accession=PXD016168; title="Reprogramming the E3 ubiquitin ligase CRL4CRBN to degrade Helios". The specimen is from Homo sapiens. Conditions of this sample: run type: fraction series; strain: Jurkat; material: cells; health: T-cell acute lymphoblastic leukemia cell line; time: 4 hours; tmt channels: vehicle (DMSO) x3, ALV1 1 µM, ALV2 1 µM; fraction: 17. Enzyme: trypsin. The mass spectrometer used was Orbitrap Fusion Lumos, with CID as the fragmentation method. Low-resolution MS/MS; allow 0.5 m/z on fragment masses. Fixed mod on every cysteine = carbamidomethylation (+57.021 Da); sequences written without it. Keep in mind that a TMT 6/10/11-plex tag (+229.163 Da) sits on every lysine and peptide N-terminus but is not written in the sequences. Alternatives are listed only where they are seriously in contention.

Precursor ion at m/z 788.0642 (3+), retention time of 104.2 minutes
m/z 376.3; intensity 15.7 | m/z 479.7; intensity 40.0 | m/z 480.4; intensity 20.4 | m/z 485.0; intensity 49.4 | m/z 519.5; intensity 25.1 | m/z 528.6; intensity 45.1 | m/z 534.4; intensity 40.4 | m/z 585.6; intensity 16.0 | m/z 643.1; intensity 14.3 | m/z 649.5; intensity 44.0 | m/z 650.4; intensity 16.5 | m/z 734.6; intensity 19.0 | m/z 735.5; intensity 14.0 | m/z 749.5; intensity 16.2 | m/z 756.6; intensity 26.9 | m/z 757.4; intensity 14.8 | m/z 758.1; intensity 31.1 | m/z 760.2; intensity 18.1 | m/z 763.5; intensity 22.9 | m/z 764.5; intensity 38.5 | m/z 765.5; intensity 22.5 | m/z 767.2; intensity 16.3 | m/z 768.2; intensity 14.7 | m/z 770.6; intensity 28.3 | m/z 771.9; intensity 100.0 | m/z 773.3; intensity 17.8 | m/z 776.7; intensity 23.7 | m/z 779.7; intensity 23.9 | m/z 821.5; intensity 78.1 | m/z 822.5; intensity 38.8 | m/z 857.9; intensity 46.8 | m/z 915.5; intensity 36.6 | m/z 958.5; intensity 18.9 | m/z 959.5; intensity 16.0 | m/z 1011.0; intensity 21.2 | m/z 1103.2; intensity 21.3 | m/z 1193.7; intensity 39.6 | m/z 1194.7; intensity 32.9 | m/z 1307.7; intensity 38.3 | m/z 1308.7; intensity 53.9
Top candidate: IMLFTNEDNPHGN[Deamidated]DSAK
How sure: 0.90
Chemical formula: C96[13C]8H162N24[15N]2O34S; Theoretical neutral mass: 2361.1677 Da; Precursor error: +1.3 ppm; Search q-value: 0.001; Organism: Homo sapiens; Neutral mass: 2361.171 Da; Order taken from the database: I1-F4, T5-E7, P10-H11, G12-N13, S15-A16
Peaks accounted for:
376.3,y1
519.5,y8-H2O^2+
528.6,y8^2+
534.4,y3
585.6,y9^2+
643.1,y10^2+
649.5,y4
650.4,y4 M+1
734.6,b4
764.5,y5 or y12^2+
771.9,b11^2+
821.5,y6
822.5,y6 M+1
857.9,b13^2+
958.5,y7 or b15^2+
1193.7,b8
1194.7,b8 M+1
1307.7,b9